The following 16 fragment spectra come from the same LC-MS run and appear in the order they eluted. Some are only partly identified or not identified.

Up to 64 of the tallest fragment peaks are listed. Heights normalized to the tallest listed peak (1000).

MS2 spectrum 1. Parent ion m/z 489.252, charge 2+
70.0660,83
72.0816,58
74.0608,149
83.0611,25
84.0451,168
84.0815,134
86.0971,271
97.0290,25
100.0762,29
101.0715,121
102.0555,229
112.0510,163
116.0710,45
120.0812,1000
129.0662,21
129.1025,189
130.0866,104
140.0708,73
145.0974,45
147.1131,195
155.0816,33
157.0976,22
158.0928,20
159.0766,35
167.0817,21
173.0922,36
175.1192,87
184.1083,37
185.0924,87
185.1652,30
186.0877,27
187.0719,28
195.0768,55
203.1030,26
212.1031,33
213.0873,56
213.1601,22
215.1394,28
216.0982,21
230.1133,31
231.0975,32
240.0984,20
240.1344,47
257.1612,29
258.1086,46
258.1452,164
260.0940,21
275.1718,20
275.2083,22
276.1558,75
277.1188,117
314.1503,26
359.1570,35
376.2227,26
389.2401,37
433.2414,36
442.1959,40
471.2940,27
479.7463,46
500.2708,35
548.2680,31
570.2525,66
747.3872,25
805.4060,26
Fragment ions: y1+ +K (147.1131), y3+ +AG (275.1718), y4+ +T (376.2227), y5+ +G (433.2414), y6+ +D (548.2680), b2+ +TQ (230.1133), y1-H2O+ (129.1025), y1-NH3+ (130.0866), y3-H2O+ (257.1612), y3-NH3+ (258.1452), b2-H2O+ (212.1031), b2-NH3+ (213.0873), a1+ (74.0608), Q-NH3 immonium (84.0451), K-NH3 immonium (84.0815), L/I immonium (86.0971), Q immonium (101.0715)
Putative peptide: TQSLDGTAGK
Confidence: 45%
Lower-ranked matches: ATSGIN(deam)GAGTK, probability 40%
The evidence is split between these peptides.

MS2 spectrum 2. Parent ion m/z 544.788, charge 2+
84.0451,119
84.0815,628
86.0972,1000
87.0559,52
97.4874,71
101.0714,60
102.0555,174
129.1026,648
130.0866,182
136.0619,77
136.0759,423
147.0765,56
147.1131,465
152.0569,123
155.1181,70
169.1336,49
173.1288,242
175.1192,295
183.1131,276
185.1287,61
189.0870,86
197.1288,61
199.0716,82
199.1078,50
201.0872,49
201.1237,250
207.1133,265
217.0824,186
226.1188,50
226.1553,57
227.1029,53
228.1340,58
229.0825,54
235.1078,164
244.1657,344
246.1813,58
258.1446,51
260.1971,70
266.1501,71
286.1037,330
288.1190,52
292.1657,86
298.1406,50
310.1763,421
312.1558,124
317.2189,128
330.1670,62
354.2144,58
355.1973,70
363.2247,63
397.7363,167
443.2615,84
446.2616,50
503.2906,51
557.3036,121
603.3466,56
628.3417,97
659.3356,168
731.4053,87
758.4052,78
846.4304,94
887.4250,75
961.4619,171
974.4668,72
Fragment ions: y1+ +K (147.1131), y2+ +P (244.1657), y4+ +AQ (443.2615), y6+ +SE (659.3356), y7+ +V (758.4052), b2+ +LS (201.1237), b3+ +E (330.1670), y1-H2O+ (129.1026), y1-NH3+ (130.0866), y2-H2O+ (226.1553), y3-H2O+ (354.2144), y3-NH3+ (355.1973), b2-H2O+ (183.1131), b3-H2O+ (312.1558), a2+ (173.1288), int(SEA) (288.1190), E-H2O immonium (84.0451), K-NH3 immonium (84.0815), L/I immonium (86.0972), Q immonium (101.0714), E immonium (102.0555)
Putative peptide: LSEVSEAQPK as its M+1 isotope
Confidence: 99%
Lower-ranked matches: none close
Backbone bonds with an ion: 6 of 9

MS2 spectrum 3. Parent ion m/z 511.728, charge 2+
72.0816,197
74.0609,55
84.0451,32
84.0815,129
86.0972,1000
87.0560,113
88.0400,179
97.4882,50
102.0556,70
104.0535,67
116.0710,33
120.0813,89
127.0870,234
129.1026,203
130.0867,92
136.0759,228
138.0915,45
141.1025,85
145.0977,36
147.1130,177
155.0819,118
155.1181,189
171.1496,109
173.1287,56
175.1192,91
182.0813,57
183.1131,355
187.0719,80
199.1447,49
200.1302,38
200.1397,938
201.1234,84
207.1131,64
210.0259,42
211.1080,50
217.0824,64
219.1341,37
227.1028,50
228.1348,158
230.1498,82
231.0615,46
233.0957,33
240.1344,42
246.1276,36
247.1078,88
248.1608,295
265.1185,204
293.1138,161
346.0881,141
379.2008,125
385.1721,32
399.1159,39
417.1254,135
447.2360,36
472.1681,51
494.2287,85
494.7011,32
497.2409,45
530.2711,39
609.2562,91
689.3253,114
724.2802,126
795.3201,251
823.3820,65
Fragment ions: y1+ +K (147.1130), y2+ +T (248.1608), y3+ +M (379.2008), y4+ +D (494.2287), y5+ +D (609.2562), y6+ +D (724.2802), y7+ +A (795.3201), b2+ +NL (228.1348), y1-H2O+ (129.1026), y1-NH3+ (130.0867), y2-H2O+ (230.1498), b2-NH3+ (211.1080), a1+ (87.0560), a2+ (200.1397), int(AD) (187.0719), int(DD) (231.0615), int(MT) (233.0957), int(DDD) (346.0881), int(ADDD) (417.1254), T immonium (74.0609), K-NH3 immonium (84.0815), L/I immonium (86.0972), D immonium (88.0400), M immonium (104.0535)
Putative peptide: NLADDDMTK
Confidence: 99%
Lower-ranked matches: none close
Backbone bonds with an ion: 7 of 8
Cleavage: one end was not made by the enzyme

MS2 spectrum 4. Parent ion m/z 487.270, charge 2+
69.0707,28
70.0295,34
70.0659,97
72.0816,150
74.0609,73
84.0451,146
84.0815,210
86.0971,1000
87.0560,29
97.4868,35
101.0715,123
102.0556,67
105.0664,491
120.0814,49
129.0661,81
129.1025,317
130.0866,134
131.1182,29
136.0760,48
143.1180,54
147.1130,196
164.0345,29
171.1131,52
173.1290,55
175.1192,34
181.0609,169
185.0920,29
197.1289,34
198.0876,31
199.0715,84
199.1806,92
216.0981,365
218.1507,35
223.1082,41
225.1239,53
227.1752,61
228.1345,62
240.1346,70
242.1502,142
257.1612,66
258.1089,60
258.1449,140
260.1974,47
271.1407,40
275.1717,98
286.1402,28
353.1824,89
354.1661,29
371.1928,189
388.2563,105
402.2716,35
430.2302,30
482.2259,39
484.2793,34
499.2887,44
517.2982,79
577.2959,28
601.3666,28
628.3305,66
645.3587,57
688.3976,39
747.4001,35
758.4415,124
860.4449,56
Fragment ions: y1+ +K (147.1130), y2+ +A (218.1507), y3+ +G (275.1717), y4+ +I (388.2563), y5+ +E (517.2982), y6+ +Q (645.3587), y7+ +I (758.4415), b2+ +SQ (216.0981), y1-H2O+ (129.1025), y1-NH3+ (130.0866), y3-H2O+ (257.1612), y3-NH3+ (258.1449), y5-H2O+ (499.2887), y6-NH3+ (628.3305), b2-H2O+ (198.0876), b2-NH3+ (199.0715), int(IGA) (242.1502), int(IQE-H2O) (353.1824), int(IQE) (371.1928), int(IQEI) (484.2793), E-H2O immonium (84.0451), K-NH3 immonium (84.0815), L/I immonium (86.0971), Q immonium (101.0715), E immonium (102.0556)
Putative peptide: SQIQEIGAK
Confidence: 65%
Lower-ranked matches: QSLEQLQK, probability 35%
The evidence is split between these peptides.

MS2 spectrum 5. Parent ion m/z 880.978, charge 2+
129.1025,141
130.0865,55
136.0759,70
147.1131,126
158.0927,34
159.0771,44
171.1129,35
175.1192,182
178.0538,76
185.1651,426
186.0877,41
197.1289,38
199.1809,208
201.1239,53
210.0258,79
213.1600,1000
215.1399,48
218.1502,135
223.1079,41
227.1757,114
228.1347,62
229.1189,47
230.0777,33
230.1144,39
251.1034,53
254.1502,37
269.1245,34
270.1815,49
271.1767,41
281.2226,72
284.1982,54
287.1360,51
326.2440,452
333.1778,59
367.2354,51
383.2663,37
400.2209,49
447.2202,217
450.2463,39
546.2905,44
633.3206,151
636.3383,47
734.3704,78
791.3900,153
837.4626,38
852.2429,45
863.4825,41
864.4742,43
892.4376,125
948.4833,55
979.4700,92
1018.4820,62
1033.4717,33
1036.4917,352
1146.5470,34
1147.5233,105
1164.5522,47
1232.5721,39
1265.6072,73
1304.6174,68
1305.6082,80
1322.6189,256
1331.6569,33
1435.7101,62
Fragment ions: y1+ +K (147.1131), y2+ +A (218.1502), y3+ +N(deam) (333.1778), y4+ +N (447.2202), y5+ +V (546.2905), y6+ +S (633.3206), y7+ +T (734.3704), y8+ +G (791.3900), y9+ +T (892.4376), y10+ +S (979.4700), y11+ +G (1036.4917), y12+ +Q (1164.5522), y13+ +T (1265.6072), y14+ +G (1322.6189), y15+ +I (1435.7101), b2+ +IV (213.1600), b3+ +L (326.2440), y1-H2O+ (129.1025), y1-NH3+ (130.0865), y2-NH3+ (201.1239), y11-H2O+ (1018.4820), y12-H2O+ (1146.5470), y12-NH3+ (1147.5233), y14-H2O+ (1304.6174), a2+ (185.1651), int(QG-CO) (158.0927), int(GT) (159.0771), int(IG) (171.1129), int(QG) (186.0877), int(LI-CO) (199.1809), int(LI) (227.1757), int(NN(deam)) (230.0777), int(TQ) (230.1144), int(GTQ-H2O) (269.1245), int(LIG) (284.1982), int(GTQ) (287.1360), int(VLIG) (383.2663), int(IGTQ) (400.2209)
Putative peptide: IVLIGTQGSTGTSVNN(deam)AK
Confidence: 98%
Lower-ranked matches: none close
Backbone bonds with an ion: 16 of 17

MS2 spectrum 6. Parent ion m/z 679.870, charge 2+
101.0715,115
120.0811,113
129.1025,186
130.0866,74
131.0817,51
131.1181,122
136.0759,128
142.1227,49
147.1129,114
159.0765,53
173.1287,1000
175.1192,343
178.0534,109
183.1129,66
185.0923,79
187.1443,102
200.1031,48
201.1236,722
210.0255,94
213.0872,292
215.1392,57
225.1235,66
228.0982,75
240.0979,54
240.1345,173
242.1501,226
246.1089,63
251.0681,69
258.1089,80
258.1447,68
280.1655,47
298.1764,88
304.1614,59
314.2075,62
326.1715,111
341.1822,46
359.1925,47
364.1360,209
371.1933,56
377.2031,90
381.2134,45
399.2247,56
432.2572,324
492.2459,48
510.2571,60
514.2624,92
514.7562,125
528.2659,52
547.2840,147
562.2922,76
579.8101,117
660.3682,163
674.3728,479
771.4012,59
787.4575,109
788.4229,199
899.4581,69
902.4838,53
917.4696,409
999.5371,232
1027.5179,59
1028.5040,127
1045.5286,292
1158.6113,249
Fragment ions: y1+ +K (147.1129), y3+ +TE (377.2031), y6+ +PSI (674.3728), y7+ +I (787.4575), y8+ +N(deam) (902.4838), y9+ +P (999.5371), b2+ +LS (201.1236), b3+ +G (258.1447), b4+ +T (359.1925), y1-H2O+ (129.1025), y1-NH3+ (130.0866), b2-H2O+ (183.1129), b3-H2O+ (240.1345), b4-H2O+ (341.1822), a2+ (173.1287), int(SGT-H2O) (228.0982), int(SGT) (246.1089), int(IPS-H2O) (280.1655), int(IPS) (298.1764), int(PN(deam)I) (326.1715), int(PSIT) (399.2247), int(PN(deam)IPS) (510.2571), int(PSITE) (528.2659)
Putative peptide: LSGTPN(deam)IPSITEK as its M+1 isotope
Confidence: 90%
Lower-ranked matches: none close
Backbone bonds with an ion: 8 of 12

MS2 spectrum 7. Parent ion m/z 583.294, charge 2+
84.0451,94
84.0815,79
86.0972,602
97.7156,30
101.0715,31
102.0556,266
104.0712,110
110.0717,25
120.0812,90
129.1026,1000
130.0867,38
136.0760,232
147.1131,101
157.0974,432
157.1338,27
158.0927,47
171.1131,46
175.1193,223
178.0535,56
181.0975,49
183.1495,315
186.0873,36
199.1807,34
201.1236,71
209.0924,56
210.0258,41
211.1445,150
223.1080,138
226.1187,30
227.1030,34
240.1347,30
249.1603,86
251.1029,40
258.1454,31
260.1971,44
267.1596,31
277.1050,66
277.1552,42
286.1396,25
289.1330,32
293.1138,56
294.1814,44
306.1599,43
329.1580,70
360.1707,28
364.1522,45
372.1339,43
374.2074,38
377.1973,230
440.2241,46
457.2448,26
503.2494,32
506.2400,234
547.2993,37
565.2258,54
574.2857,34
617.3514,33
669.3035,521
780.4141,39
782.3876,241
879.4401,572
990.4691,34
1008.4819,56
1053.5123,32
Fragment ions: y1+ +R (175.1193), y2+ +M (306.1599), y3+ +A (377.1973), y4+ +E (506.2400), y5+ +Y (669.3035), y6+ +L (782.3876), y7+ +P (879.4401), y7++ (440.2241), y8+ +E (1008.4819), b2+ +GV (157.0974), b3+ +E (286.1396), b9+ (990.4691), y1-NH3+ (158.0927), y2-NH3+ (289.1330), y3-NH3+ (360.1707), a2+ (129.1026), a3+ (258.1454), int(PL-CO) (183.1495), int(EP-H2O) (209.0924), int(PL) (211.1445), int(EP) (227.1030), int(LY-CO) (249.1603), int(LY) (277.1552), int(YE) (293.1138), int(YEA) (364.1522), int(PLY) (374.2074), int(EPLY) (503.2494), int(PLYEA) (574.2857), E-H2O immonium (84.0451), L/I immonium (86.0972), E immonium (102.0556), Y immonium (136.0760)
Putative peptide: GVEPLYEAMR as its M+1 isotope
Confidence: 99%
Lower-ranked matches: none close
Backbone bonds with an ion: 8 of 9

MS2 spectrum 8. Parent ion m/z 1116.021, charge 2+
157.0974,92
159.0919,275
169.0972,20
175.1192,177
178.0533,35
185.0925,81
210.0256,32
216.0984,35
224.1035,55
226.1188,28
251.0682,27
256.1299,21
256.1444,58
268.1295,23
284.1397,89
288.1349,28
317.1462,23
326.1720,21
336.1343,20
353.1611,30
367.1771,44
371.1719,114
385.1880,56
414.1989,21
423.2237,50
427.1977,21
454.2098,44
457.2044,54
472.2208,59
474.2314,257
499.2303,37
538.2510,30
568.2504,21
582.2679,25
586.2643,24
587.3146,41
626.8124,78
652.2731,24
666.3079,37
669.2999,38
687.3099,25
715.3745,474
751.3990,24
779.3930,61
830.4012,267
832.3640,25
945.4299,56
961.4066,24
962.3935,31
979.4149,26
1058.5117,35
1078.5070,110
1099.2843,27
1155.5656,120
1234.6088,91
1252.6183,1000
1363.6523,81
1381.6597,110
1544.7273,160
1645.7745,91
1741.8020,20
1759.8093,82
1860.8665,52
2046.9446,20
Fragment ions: none
Putative peptide: no peptide assigned

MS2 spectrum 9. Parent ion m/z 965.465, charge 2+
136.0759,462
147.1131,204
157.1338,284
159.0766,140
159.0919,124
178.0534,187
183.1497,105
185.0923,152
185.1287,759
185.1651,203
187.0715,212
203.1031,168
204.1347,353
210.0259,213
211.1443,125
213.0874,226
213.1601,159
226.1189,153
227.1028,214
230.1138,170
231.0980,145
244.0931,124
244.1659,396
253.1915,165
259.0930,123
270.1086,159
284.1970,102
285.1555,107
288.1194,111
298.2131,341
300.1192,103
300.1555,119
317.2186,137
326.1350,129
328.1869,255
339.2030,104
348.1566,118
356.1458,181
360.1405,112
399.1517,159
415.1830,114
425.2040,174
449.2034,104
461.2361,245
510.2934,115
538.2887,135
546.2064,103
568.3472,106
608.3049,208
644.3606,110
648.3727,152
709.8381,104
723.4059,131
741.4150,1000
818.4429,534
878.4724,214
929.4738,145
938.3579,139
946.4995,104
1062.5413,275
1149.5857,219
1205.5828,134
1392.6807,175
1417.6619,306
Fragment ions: y1+ +K (147.1131), y2+ +G (204.1347), y3+ +I (317.2186), y6+ +P(ox)DV (644.3606), y7+ +P (741.4150), y8+ +H (878.4724), b2+ +DA (187.0715), b3+ +T (288.1194), b5+ +EE (546.2064), b8+ +FNM (938.3579), y7-H2O+ (723.4059), b3-H2O+ (270.1086), b4-H2O+ (399.1517), a2+ (159.0766), int(PP(ox)D) (326.1350), int(DVI) (328.1869), int(TEE) (360.1405), int(PP(ox)DV) (425.2040), int(PP(ox)DVI) (538.2887)
Putative peptide: DATEEFNMIHPP(ox)DVIGK as its M+1 isotope
Confidence: 65%
Lower-ranked matches: none close

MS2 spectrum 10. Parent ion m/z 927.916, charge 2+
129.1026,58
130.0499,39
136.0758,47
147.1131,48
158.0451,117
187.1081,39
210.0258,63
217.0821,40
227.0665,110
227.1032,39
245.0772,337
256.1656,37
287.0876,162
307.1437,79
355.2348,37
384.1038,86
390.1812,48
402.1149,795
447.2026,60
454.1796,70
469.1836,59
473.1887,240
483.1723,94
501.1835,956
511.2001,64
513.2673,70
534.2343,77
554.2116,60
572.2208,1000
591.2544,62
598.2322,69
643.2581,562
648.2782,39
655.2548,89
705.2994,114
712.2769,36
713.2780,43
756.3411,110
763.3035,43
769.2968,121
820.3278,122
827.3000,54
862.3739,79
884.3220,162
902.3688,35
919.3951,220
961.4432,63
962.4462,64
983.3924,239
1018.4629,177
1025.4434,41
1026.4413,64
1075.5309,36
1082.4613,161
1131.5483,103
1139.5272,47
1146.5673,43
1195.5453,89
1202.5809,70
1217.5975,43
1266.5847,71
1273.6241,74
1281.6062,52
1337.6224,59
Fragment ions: y1+ +K (147.1131), y2+ +C(cam) (307.1437), y3+ +M(ox) (454.1796), y4+ +G (511.2001), y5+ +S (598.2322), y6+ +G (655.2548), y7+ +N (769.2968), y8+ +D (884.3220), y9+ +V (983.3924), y10+ +V (1082.4613), y11+ +L (1195.5453), y12+ +A (1266.5847), y13+ +A (1337.6224), y1-H2O+ (129.1026), y3-CH4SO+ (390.1812), y4-CH4SO+ (447.2026), y5-CH4SO+ (534.2343), y6-CH4SO+ (591.2544), y7-CH4SO+ (705.2994), y8-CH4SO+ (820.3278), y9-CH4SO+ (919.3951), y10-CH4SO+ (1018.4629), y11-CH4SO+ (1131.5483), y12-CH4SO+ (1202.5809), y13-CH4SO+ (1273.6241)
Putative peptide: ADDDVAALVVDNGSGM(ox)C(cam)K as its M+2 isotope
Confidence: 99%
Lower-ranked matches: none close
Backbone bonds with an ion: 13 of 17

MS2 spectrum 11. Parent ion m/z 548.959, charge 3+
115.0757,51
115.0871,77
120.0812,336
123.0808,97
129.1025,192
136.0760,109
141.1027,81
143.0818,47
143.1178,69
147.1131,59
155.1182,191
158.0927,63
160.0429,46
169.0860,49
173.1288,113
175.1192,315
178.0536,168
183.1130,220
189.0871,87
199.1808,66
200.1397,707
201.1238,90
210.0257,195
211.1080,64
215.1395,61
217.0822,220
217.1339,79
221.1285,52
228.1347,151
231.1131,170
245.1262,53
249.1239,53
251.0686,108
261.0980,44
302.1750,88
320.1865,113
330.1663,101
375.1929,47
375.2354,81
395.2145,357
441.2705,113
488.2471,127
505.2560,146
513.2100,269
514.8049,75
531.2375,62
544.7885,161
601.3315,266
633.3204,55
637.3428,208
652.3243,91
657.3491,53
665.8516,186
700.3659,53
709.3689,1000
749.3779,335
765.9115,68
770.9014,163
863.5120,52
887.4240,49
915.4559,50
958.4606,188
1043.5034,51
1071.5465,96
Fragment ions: y1+ +R (175.1192), y5+ (633.3204), y6++ +R (395.2145), y8++ +AD (488.2471), y9++ +L (544.7885), y10++ +I (601.3315), y11++ +E (665.8516), y12++ +S (709.3689), y13++ +L (765.9115), b2+ +NL (228.1347), y1-NH3+ (158.0927), y2-NH3+ (245.1262), y7-NH3+ (887.4240), y8-NH3+ (958.4606), y9-NH3+ (1071.5465), y12-H2O++ (700.3659), b2-NH3+ (211.1080), a2+ (200.1397), int(LS-CO) (173.1288), int(LS-H2O) (183.1130), int(SE-CO) (189.0871), int(LS) (201.1238), int(SE) (217.0822), int(LSE) (330.1663)
Putative peptide: NLSEILADREE(me)VSR
Confidence: 35%
Lower-ranked matches: NLSEILADRE(me)EVSR, probability 35%
Same sequence; the site is what is uncertain.

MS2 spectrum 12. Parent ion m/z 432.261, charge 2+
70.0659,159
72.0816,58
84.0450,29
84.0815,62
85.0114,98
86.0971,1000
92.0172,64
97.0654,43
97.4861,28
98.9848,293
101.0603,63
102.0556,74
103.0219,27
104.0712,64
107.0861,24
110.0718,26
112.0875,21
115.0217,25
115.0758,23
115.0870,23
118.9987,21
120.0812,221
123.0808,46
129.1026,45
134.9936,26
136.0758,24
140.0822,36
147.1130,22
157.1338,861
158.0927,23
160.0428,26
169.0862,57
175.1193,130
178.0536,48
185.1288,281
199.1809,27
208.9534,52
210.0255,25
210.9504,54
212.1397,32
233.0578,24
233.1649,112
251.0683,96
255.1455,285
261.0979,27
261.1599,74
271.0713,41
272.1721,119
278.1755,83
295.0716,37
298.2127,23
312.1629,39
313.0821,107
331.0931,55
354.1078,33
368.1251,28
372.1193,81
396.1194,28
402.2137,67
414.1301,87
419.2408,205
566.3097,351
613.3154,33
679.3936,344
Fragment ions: y1+ +R (175.1193), y2+ +P (272.1721), y3+ +F (419.2408), y4+ +F (566.3097), y5+ +L (679.3936), b2+ +AI (185.1288), b3+ +L (298.2127), y1-NH3+ (158.0927), y2-NH3+ (255.1455), y3-NH3+ (402.2137), a2+ (157.1338), int(LF-CO) (233.1649), int(LF) (261.1599), P immonium (70.0659), L/I immonium (86.0971), R-NH3 immonium (112.0875), F immonium (120.0812)
Putative peptide: AILFFPR
Confidence: 98%
Lower-ranked matches: none close
Backbone bonds with an ion: 5 of 6

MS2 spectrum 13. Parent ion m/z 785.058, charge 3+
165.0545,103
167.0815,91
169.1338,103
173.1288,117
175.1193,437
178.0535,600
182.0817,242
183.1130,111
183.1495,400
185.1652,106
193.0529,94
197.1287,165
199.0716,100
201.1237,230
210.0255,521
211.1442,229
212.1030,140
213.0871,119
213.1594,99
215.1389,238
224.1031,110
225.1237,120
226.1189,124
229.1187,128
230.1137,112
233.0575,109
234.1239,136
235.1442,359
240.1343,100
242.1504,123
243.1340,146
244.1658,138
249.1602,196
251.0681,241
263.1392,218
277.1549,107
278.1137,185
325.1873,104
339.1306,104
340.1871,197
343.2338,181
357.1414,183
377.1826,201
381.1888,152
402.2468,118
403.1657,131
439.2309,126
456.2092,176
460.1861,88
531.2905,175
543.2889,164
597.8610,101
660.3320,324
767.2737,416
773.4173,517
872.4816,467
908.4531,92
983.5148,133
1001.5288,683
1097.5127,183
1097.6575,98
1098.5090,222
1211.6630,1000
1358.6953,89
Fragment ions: y1+ +R (175.1193), y3+ +VQ (402.2468), y4+ +E (531.2905), y5+ +E (660.3320), y6+ +L (773.4173), y7+ +V (872.4816), y8+ +E (1001.5288), y10+ +PL (1211.6630), y11+ +M(ox) (1358.6953), b2+ +VY (263.1392), b3+ +N (377.1826), y8-H2O+ (983.5148), a2+ (235.1442), int(AGP) (226.1189), int(PLE) (340.1871), int(PSAM(ox)) (403.1657)
Putative peptide: VYNFSAGPSAM(ox)PLEVLEEVQR as its M+1 isotope
Confidence: 95%
Lower-ranked matches: none close
Backbone bonds with an ion: 11 of 20

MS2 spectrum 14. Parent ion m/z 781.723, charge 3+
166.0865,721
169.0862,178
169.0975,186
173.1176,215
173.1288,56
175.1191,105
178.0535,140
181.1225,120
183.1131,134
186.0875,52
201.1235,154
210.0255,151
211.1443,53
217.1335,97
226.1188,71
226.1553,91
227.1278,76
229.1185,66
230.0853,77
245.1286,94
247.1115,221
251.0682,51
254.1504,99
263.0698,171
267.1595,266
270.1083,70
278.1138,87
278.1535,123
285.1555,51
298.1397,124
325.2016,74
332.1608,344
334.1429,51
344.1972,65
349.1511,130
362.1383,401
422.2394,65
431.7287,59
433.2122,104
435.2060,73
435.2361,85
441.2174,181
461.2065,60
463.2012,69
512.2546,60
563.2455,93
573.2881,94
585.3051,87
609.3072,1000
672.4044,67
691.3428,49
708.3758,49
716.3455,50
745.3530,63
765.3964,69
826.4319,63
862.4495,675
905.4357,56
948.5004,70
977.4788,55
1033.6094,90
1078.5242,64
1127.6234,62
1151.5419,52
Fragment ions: none
Putative peptide: no peptide assigned

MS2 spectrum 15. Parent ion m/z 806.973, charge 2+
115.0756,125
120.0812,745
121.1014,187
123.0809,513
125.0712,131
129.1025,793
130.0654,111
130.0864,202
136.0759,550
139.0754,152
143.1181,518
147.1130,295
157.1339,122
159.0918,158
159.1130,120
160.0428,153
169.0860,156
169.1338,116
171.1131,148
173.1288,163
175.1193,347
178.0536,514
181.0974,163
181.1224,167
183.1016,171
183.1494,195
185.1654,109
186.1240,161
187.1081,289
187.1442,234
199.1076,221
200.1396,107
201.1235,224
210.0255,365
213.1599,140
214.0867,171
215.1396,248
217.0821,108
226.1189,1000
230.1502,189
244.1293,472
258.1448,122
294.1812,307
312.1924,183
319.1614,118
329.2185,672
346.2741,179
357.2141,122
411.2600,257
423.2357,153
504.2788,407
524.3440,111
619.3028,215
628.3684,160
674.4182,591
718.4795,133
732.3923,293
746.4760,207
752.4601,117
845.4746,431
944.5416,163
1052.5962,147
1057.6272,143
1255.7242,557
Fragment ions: y1+ +K (147.1130), y3+ +DG (319.1614), y5+ +GK (504.2788), y6+ +D (619.3028), y7+ +L (732.3923), y8+ +L (845.4746), y9+ +V (944.5416), y10+ +L (1057.6272), y12+ +PT (1255.7242), y12++ (628.3684), b2+ +VS (187.1081), b3+ +G (244.1293), b4+ +I (357.2141), y1-H2O+ (129.1025), y1-NH3+ (130.0864), y2-H2O+ (186.1240), b3-H2O+ (226.1189), a2+ (159.1130), a4+ (329.2185), int(SGI) (258.1448), int(IPT-H2O) (294.1812), int(IPT) (312.1924), int(PTLV) (411.2600), int(PTLVL) (524.3440)
Putative peptide: VSGIPTLVLLDGKDGK as its M+1 isotope
Confidence: 99%
Lower-ranked matches: none close
Backbone bonds with an ion: 11 of 15

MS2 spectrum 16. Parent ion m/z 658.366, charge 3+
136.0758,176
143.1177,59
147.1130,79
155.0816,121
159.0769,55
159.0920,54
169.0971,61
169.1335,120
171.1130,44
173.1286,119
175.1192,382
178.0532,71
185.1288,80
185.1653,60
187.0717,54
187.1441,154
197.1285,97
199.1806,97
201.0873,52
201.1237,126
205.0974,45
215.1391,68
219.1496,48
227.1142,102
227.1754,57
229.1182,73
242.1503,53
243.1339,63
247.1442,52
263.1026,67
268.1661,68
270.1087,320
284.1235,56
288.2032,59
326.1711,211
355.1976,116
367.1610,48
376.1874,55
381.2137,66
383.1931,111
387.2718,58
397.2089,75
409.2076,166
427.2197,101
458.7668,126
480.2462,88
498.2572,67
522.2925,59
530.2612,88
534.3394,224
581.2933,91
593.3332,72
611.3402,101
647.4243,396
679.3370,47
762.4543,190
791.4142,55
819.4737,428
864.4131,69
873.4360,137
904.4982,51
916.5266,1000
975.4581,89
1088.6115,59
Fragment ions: y1+ +R (175.1192), y2+ +L (288.2032), y3+ +V (387.2718), y4+ +F (534.3394), y5+ +I (647.4243), y6+ +D (762.4543), y7+ +G (819.4737), y8+ +P (916.5266), y8++ (458.7668), b2+ +AP (169.0971), b3+ +V (268.1661), b5+ +E(me)S (498.2572), b6+ +I (611.3402), b8+ +FD (873.4360), b5-H2O+ (480.2462), b6-H2O+ (593.3332), int(PG) (155.0816), int(DA-CO) (159.0769), int(PV-CO) (169.1335), int(SI-CO) (173.1286), int(AL) (185.1288), int(DA) (187.0717), int(PV) (197.1285), int(SI) (201.1237), int(VE(me)-CO) (215.1391), int(FV-CO) (219.1496), int(DI) (229.1182), int(VE(me)) (243.1339), int(FV) (247.1442), int(FD) (263.1026), int(PGD) (270.1087), int(IFD) (376.1874), int(LPGD) (383.1931), int(DALP) (397.2089), int(PVE(me)S) (427.2197), int(PGDIF) (530.2612)
Putative peptide: APVE(me)SIFDALPGDIFVLR
Confidence: 75%
Lower-ranked matches: none close

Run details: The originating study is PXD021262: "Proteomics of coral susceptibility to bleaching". The study asks how coral proteomes relate to susceptibility to thermal bleaching. Colonies of Montipora capitata were split in half; one half was heated to 30°C to induce bleaching while the other stayed at ambient 25°C, and samples were taken before bleaching and at time points through recovery. Experimental condition: organism: Montipora capitata; material: coral tissue and skeletal matrix. Enzyme: trypsin. Data were collected with HCD fragmentation on Q Exactive.